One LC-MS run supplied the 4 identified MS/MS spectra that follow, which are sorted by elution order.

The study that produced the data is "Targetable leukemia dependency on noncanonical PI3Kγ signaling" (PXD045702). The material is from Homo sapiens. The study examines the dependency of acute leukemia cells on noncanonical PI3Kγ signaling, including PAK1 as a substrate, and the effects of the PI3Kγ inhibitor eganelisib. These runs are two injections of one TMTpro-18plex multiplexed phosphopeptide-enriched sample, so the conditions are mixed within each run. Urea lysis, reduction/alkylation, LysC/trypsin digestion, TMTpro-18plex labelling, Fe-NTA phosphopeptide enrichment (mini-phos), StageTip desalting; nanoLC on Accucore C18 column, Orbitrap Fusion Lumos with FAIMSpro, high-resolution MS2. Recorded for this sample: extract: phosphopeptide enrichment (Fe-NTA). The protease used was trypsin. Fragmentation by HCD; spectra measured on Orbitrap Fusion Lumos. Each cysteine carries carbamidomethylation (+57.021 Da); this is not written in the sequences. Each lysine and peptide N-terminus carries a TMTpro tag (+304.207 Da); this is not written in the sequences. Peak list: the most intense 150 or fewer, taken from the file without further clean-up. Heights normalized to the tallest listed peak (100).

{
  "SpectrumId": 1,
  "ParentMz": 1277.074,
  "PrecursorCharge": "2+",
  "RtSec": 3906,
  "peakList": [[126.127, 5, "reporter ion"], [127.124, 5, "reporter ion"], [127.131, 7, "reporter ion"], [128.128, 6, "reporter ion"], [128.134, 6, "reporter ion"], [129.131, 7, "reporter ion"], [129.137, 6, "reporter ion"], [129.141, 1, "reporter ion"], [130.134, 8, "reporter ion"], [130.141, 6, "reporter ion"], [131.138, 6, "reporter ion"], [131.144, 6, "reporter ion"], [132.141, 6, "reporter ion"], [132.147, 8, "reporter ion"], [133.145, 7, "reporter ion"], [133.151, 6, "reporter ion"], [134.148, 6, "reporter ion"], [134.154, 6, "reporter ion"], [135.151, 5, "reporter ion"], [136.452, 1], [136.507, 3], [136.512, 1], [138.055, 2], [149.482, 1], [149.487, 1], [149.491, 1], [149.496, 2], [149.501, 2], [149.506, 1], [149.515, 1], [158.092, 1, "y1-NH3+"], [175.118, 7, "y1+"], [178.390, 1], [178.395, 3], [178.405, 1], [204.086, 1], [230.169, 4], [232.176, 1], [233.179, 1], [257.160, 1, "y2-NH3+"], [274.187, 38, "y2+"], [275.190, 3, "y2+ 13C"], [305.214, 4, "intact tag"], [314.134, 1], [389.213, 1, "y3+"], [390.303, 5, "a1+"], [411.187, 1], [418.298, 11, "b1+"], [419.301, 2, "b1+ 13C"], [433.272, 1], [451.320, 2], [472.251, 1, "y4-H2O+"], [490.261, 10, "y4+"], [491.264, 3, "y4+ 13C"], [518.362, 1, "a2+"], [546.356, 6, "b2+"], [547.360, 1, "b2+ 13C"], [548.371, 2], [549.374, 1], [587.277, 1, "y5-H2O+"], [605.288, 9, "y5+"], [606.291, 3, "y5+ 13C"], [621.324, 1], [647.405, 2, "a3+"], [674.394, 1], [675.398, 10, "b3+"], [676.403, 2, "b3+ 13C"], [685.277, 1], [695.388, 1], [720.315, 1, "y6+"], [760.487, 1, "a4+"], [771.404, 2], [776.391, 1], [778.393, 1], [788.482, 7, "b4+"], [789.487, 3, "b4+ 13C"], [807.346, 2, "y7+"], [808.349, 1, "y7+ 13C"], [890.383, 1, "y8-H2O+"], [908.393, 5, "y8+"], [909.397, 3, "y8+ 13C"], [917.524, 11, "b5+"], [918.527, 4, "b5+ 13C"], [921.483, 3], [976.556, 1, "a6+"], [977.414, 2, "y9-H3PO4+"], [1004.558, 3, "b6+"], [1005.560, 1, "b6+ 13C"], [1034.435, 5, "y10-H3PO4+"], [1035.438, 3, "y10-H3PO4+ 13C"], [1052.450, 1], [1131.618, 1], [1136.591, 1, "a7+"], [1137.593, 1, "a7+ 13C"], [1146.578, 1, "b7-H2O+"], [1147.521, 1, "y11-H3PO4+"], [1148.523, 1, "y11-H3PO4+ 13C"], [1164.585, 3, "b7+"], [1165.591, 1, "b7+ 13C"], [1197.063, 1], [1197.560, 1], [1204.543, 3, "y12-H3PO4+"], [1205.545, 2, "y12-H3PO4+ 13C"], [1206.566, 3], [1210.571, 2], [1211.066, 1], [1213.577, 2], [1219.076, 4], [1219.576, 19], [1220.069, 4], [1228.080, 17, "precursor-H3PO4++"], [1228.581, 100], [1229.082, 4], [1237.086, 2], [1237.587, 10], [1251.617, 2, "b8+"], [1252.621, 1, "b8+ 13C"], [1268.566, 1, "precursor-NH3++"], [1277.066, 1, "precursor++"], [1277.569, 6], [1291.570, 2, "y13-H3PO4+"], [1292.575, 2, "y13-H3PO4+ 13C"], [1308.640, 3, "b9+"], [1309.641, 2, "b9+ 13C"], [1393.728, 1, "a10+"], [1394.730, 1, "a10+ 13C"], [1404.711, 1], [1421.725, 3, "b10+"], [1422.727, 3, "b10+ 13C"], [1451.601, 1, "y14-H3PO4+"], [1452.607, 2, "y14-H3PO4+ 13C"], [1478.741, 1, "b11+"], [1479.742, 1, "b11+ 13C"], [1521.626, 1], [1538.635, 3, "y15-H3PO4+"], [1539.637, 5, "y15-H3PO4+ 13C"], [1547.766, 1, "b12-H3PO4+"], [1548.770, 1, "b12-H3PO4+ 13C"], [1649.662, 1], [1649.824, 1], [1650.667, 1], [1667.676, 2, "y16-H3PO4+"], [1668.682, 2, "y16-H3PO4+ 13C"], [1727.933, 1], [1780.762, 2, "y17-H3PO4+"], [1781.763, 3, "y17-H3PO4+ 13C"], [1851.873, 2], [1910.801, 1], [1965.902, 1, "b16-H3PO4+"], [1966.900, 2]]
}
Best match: LQELESCSGLGS[Phospho]TSDDTDVR
Confidence: confident
Modifications: phosphorylation on S12; Neutral mass: 2552.133 Da

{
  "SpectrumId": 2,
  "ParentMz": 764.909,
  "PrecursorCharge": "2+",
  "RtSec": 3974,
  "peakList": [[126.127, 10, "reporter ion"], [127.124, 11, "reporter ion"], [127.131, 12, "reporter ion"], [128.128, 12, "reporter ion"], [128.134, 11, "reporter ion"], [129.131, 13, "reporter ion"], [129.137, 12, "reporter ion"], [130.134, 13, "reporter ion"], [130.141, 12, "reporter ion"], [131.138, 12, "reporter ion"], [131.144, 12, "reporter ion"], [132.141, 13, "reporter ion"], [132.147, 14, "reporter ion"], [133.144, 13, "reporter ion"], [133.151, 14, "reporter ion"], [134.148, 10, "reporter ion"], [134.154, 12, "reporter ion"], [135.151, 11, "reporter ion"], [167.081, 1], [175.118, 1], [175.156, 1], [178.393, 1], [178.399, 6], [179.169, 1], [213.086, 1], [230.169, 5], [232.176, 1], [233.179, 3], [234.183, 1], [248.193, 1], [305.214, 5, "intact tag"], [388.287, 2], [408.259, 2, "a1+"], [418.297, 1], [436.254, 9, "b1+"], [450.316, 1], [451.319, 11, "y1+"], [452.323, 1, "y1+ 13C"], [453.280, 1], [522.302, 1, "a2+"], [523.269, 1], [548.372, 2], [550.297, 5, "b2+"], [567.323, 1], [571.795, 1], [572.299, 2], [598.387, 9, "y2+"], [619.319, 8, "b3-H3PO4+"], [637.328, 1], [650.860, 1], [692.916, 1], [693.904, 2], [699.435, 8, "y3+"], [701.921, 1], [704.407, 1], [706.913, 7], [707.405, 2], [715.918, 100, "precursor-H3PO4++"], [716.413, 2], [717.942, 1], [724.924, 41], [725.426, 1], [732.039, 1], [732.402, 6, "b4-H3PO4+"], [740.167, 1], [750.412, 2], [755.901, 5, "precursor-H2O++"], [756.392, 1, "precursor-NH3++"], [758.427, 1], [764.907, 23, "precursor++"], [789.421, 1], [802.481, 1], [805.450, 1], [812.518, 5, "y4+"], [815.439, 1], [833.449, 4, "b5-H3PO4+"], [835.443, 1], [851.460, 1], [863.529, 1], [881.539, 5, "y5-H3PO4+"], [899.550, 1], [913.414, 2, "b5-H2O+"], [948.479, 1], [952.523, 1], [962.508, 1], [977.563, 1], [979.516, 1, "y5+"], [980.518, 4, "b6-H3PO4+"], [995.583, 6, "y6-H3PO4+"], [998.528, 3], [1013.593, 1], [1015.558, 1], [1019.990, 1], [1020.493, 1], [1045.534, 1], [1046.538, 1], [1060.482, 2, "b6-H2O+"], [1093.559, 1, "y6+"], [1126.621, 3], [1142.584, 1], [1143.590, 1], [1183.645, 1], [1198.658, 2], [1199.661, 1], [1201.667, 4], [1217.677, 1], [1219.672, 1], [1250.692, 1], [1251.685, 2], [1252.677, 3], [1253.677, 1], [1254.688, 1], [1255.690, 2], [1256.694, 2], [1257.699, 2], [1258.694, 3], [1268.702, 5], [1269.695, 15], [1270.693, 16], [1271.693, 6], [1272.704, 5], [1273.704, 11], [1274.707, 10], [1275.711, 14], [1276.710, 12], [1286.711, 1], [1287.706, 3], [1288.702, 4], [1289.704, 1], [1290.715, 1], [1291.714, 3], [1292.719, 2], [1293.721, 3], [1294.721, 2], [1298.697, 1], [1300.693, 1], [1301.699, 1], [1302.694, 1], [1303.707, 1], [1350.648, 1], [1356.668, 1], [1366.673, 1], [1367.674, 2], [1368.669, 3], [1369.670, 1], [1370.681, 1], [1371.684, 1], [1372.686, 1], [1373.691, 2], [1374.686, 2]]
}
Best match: MNS[Phospho]LTFK
Confidence: confident
Modifications: phosphorylation on S3; Neutral mass: 1527.803 Da

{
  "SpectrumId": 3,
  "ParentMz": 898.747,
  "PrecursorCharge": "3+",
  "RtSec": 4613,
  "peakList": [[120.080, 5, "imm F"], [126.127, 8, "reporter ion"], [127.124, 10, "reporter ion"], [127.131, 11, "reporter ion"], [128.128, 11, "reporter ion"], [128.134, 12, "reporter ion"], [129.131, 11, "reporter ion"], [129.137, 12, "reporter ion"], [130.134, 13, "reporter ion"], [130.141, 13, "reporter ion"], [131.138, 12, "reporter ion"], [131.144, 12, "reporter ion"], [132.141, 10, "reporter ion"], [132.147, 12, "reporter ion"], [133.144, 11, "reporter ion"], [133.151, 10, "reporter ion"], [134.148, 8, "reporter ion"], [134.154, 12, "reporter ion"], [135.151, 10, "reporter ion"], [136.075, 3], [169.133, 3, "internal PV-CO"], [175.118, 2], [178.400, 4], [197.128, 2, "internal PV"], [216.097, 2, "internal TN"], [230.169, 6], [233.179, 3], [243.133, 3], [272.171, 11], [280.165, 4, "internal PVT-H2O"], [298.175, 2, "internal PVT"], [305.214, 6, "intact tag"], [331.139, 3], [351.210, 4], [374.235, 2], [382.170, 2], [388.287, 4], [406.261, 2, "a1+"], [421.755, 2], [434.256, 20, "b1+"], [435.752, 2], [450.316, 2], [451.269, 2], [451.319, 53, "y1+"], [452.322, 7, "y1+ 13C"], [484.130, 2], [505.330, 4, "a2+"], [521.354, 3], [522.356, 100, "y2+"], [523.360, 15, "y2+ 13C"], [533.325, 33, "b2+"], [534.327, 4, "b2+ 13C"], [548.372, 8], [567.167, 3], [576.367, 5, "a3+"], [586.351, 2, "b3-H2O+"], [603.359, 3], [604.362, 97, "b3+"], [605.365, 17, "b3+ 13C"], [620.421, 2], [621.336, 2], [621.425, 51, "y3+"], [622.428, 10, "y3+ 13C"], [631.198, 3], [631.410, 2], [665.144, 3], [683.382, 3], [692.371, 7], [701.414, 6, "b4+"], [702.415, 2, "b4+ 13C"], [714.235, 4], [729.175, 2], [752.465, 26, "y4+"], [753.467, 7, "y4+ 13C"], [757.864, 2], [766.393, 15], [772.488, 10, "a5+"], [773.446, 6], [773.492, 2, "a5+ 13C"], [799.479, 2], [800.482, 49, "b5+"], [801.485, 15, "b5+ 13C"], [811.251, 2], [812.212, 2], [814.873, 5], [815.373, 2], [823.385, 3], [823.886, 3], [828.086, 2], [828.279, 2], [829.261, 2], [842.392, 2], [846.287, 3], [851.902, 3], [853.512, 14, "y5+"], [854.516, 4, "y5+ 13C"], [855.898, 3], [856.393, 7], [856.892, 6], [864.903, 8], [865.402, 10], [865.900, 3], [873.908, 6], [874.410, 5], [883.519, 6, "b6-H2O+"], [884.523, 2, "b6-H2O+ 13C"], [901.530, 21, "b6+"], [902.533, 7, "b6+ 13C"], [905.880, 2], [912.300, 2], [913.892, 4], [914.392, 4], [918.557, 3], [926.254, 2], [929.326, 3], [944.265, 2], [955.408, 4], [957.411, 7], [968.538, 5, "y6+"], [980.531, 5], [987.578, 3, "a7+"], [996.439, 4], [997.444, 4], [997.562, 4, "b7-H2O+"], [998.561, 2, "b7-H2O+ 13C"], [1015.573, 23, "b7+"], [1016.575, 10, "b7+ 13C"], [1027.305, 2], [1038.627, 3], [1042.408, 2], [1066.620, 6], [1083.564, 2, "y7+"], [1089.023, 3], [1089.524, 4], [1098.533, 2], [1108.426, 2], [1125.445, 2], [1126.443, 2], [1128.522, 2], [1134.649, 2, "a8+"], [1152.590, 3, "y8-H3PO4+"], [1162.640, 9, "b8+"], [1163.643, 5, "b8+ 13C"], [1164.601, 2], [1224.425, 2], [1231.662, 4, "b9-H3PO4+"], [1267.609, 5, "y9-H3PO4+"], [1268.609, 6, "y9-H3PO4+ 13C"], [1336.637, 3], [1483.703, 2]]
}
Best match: EVAPVTNFS[Phospho]DS[Phospho]DDTMVAK
Confidence: confident
Modifications: phosphorylation on S9 and phosphorylation on S11; Neutral mass: 2693.219 Da

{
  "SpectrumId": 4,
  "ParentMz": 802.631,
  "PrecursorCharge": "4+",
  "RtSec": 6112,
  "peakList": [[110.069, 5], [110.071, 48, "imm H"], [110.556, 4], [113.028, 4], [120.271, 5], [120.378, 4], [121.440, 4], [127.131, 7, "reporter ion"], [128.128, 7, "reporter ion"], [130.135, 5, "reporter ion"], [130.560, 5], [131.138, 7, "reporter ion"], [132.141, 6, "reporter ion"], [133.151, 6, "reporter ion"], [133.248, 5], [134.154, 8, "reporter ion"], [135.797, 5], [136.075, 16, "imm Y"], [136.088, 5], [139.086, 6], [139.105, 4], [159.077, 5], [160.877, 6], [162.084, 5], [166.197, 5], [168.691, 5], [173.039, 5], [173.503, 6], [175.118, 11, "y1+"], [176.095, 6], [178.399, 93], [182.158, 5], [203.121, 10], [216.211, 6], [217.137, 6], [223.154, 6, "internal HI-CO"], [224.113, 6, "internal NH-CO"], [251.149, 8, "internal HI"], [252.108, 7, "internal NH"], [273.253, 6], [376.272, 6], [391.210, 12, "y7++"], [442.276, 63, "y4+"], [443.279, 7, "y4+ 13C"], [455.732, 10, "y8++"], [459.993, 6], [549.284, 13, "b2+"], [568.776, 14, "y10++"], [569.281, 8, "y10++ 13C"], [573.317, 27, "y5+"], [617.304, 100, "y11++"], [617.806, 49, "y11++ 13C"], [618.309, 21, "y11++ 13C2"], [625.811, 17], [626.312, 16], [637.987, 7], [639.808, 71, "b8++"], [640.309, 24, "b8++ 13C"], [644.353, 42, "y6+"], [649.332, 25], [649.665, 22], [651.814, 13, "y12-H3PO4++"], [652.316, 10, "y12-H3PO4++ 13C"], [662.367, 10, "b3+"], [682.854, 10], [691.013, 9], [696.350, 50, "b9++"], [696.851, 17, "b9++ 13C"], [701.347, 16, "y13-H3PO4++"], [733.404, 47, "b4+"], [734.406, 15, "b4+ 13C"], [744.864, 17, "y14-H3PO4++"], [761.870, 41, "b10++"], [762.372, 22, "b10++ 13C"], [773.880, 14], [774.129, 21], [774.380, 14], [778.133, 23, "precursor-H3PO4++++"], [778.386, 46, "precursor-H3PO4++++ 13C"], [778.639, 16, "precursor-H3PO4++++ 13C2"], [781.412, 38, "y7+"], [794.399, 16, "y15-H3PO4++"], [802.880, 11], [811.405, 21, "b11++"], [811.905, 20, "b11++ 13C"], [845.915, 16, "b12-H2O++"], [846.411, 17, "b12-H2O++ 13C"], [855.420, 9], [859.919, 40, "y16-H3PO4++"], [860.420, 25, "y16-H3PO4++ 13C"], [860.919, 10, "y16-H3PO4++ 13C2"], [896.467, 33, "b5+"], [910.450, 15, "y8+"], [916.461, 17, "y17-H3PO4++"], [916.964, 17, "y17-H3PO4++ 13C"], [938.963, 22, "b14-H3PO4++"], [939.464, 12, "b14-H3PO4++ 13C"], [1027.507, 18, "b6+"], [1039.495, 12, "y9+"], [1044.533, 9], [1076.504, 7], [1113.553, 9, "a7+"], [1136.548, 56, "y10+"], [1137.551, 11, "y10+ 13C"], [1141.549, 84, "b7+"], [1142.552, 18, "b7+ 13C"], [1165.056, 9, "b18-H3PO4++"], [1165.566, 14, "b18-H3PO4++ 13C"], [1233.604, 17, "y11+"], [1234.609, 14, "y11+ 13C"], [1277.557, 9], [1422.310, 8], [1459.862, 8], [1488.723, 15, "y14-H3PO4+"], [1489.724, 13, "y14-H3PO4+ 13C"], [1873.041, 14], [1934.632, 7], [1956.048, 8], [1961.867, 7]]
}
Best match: EDLAYMNHIMVSVS[Phospho]PPEEHAMPIGR
Confidence: confident
Modifications: phosphorylation on S14; Neutral mass: 3206.495 Da